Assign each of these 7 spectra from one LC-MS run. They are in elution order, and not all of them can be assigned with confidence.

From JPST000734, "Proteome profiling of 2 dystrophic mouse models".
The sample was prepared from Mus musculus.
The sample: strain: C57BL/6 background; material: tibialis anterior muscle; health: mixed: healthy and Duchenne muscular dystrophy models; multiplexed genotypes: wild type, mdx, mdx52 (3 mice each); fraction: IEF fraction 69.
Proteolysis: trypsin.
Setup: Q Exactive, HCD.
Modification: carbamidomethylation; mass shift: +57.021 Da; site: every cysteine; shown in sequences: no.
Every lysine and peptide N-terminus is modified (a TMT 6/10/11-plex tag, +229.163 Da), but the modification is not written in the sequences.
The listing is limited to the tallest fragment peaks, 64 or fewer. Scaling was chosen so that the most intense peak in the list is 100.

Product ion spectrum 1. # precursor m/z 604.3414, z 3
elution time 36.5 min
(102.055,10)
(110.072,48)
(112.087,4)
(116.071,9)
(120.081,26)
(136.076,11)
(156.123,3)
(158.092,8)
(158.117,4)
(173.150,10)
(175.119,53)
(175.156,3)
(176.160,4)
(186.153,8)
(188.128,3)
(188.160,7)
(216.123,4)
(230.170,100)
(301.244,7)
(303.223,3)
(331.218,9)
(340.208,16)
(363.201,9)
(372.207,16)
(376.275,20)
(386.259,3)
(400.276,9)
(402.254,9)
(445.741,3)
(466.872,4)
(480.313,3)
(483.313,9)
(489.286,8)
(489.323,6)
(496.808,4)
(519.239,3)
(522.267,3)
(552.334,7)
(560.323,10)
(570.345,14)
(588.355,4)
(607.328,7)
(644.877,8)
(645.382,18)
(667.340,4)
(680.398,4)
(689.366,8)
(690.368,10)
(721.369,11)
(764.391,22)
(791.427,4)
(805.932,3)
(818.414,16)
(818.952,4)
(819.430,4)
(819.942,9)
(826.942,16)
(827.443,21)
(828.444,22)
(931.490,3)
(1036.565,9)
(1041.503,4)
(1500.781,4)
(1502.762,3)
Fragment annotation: {"175.119": "y1 +R", "522.267": "y4 +AFE", "496.808": "y6^2 +IK", "331.218": "b1 +T", "402.254": "b2 +A", "489.286": "b3 +S", "560.323": "b4 +A", "689.366": "b5 +E", "818.414": "b6 +E", "931.490": "b7 +I", "644.877": "b8^2 +K", "680.398": "b9^2 +A", "158.092": "y1-17", "303.223": "a1", "102.055": "imm E", "112.087": "imm R-17", "120.081": "imm F", "230.170": "tag ion", "645.382": "b8^2 iso1", "690.368": "b5 iso1"}
Call: TASAEEIKAFER picked at isotope +1 (0.99)

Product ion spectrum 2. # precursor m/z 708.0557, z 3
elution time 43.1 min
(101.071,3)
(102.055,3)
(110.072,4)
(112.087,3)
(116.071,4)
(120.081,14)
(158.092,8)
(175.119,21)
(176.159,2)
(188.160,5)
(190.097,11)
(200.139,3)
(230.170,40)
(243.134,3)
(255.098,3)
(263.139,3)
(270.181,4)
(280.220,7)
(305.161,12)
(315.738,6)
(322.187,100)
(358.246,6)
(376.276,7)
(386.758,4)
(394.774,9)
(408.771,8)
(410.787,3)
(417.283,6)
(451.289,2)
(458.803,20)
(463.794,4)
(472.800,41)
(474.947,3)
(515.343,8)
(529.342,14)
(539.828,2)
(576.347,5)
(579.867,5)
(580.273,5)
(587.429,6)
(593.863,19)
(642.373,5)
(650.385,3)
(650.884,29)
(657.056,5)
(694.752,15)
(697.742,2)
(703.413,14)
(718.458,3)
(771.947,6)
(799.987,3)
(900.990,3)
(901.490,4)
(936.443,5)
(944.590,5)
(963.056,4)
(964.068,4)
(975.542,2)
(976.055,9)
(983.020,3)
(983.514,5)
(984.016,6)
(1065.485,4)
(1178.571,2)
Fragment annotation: {"175.119": "y1 +R", "322.187": "y2 +F", "580.273": "y4 +E(me)D", "936.443": "y7 +NIE", "1065.485": "y8 +E", "1178.571": "y9 +I", "587.429": "b1 +K", "358.246": "b3^2 +AG", "408.771": "b4^2 +T", "944.590": "b5 +Q", "472.800": "b5^2", "529.342": "b6^2 +I", "593.863": "b7^2 +E", "650.884": "b8^2 +N", "771.947": "b10^2 +IE", "900.990": "b12^2 +E(me)D", "158.092": "y1-17", "305.161": "y2-17", "463.794": "b5-18^2", "642.373": "b8-17^2", "243.134": "int(IE)", "101.071": "imm Q", "102.055": "imm E", "112.087": "imm R-17", "120.081": "imm F", "230.170": "tag ion", "901.490": "b12^2 iso1"}
Call: KAGTQIENIEE(me)DFR (0.75) or KAGTQIENIEED(me)FR (0.15)
The peaks do not settle the modification site.

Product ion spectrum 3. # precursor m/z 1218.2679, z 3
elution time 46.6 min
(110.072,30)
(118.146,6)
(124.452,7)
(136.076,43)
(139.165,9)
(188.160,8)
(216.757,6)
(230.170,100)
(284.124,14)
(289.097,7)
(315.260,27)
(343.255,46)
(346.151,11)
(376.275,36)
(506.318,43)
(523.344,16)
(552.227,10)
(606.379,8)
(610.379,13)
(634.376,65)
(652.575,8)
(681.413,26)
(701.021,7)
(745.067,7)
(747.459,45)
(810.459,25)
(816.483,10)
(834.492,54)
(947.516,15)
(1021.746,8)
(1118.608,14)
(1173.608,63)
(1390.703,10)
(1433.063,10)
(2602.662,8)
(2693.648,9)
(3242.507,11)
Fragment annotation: {"376.275": "y1 +K", "523.344": "y2 +F", "610.379": "y3 +S", "681.413": "y4 +A", "810.459": "y5 +E", "947.516": "y6 +H", "1173.608": "y8 +PE", "343.255": "b1 +L", "506.318": "b2 +Y", "634.376": "b3 +Q", "747.459": "b4 +L", "834.492": "b5 +S", "1390.703": "b11", "816.483": "b5-18", "315.260": "a1", "606.379": "a3", "284.124": "int(PAD)", "289.097": "int(CQ)", "110.072": "imm H", "136.076": "imm Y", "230.170": "tag ion"}
Call: LYQLSPADSGEYVCQVAGSSHPEHEASFK picked at isotope +1 (0.90)

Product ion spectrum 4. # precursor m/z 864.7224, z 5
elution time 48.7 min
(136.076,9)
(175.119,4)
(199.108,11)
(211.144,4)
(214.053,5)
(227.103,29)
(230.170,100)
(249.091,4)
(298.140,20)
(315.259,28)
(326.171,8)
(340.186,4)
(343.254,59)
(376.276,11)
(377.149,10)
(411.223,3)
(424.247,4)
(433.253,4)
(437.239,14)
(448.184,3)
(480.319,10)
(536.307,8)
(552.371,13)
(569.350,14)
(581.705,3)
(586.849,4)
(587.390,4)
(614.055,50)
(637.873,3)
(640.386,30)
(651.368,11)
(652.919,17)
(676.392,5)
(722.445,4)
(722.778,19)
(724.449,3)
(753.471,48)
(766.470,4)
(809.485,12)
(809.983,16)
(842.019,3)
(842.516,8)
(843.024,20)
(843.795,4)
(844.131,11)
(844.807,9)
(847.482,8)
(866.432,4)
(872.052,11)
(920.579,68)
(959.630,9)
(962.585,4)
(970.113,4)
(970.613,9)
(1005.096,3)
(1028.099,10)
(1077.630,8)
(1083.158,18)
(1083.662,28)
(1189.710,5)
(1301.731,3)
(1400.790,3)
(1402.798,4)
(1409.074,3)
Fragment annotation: {"376.276": "y1 +K", "959.630": "y4 +PEK", "480.319": "y4^2", "872.052": "y9^2", "581.705": "y9^3", "920.579": "y10^2 +P", "614.055": "y10^3", "970.113": "y11^2 +V", "1083.158": "y13^2 +PE", "722.445": "y13^3", "343.254": "b1 +I", "569.350": "b3 +PE", "640.386": "b4 +A", "753.471": "b5 +I", "652.919": "b8^2 +PPK", "809.485": "b11^2 +PES", "315.259": "a1", "199.108": "int(TP)", "211.144": "int(IP)", "227.103": "int(PE)", "298.140": "int(PEA)", "326.171": "int(EVP)", "340.186": "int(PLE)", "411.223": "int(PEAI)", "437.239": "int(PPLE)", "536.307": "int(PPLEV)", "552.371": "int(PPK)", "230.170": "tag ion", "722.778": "y13^3 iso1", "809.983": "b11^2 iso1", "970.613": "y11^2 iso1", "1083.662": "y13^2 iso1"}
Call: IPEAIPPKPESPPLEVPEVPPKEVTPEKK picked at isotope +2 (0.90)

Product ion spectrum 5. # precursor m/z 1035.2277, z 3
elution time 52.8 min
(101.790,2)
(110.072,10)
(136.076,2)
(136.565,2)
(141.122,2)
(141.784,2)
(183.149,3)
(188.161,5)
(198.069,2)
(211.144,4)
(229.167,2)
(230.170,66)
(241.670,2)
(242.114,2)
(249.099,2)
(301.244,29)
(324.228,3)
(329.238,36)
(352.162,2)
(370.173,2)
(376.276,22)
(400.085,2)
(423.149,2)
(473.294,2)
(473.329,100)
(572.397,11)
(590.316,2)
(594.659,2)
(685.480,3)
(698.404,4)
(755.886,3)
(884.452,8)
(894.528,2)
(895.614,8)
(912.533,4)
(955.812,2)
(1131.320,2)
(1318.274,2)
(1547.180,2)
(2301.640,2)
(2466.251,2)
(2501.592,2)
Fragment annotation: {"376.276": "y1 +K", "473.329": "y2 +P", "572.397": "y3 +V", "685.480": "y4 +L", "895.614": "y6 +PI", "329.238": "b1 +V", "698.404": "b5", "912.533": "b7 +LT", "894.528": "b7-18", "301.244": "a1", "183.149": "int(PI-28)", "211.144": "int(PI)", "242.114": "int(PGS)", "324.228": "int(PIL)", "370.173": "int(PGSQ)", "110.072": "imm H", "136.076": "imm Y", "230.170": "tag ion"}
Call: VPGSQLTVGYM(ox)EEHGFTEPILVPK picked at isotope +1 (0.85) or VPGSQLTVGYMEEH(ox)GFTEPILVPK picked at isotope +1 (0.05)
The peaks do not settle the modification site.

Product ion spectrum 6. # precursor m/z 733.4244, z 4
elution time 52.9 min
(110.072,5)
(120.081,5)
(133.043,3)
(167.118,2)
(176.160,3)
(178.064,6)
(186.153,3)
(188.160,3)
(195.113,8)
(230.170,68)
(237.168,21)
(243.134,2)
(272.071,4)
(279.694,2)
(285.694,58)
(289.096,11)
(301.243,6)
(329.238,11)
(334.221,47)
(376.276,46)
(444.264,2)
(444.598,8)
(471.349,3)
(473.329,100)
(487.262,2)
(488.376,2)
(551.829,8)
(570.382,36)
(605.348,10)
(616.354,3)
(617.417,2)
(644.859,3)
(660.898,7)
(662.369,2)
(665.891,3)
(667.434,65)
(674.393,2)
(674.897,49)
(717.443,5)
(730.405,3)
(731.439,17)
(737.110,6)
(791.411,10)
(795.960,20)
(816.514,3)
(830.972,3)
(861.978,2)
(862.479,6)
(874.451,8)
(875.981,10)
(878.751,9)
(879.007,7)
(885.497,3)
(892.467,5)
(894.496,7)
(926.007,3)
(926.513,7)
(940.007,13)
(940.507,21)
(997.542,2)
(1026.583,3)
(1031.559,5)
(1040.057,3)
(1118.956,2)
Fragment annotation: {"376.276": "y1 +K", "473.329": "y2 +P", "237.168": "y2^2", "570.382": "y3 +P", "285.694": "y3^2", "667.434": "y4 +P", "334.221": "y4^2", "329.238": "b1 +V", "605.348": "b3 +FE", "662.369": "b4 +G", "791.411": "b5 +E", "892.467": "b6 +T", "674.897": "b8^2 +VK", "731.439": "b9^2 +L", "795.960": "b10^2 +E", "875.981": "b11^2 +C", "940.007": "b12^2 +Q", "1040.057": "b14^2 +IS", "874.451": "b6-18", "665.891": "b8-18^2", "1031.559": "b14-17^2", "301.243": "a1", "167.118": "int(PP-28)", "195.113": "int(PP)", "243.134": "int(LE)", "289.096": "int(CQ)", "471.349": "int(KL)", "120.081": "imm F", "133.043": "imm C(cam)", "230.170": "tag ion", "940.507": "b12^2 iso1"}
Call: VFEGETVKLECQISAIPPPK picked at isotope +1 (0.99)

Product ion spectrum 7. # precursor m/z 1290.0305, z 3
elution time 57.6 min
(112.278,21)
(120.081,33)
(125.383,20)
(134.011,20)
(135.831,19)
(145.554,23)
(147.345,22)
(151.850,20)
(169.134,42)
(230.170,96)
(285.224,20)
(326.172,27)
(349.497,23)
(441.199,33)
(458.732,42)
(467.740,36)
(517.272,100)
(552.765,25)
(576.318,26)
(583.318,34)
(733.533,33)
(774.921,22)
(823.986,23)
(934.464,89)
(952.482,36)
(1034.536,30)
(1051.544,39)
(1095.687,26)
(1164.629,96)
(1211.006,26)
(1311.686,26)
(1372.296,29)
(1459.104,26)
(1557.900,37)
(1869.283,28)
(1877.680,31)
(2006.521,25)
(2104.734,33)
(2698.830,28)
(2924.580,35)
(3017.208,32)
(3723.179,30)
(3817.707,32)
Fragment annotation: {"733.533": "y2 +KK", "1095.687": "y5 +TNF", "1557.900": "y9", "576.318": "b4", "952.482": "b8", "1051.544": "b9 +V", "1164.629": "b10 +L", "1311.686": "b11 +F", "934.464": "b8-18", "326.172": "int(PVE)", "441.199": "int(PVED)", "120.081": "imm F", "230.170": "tag ion"}
Call: TSTGSTSTVLFSTQAPVEDAVFSEVTNFKK picked at isotope +2 (0.90)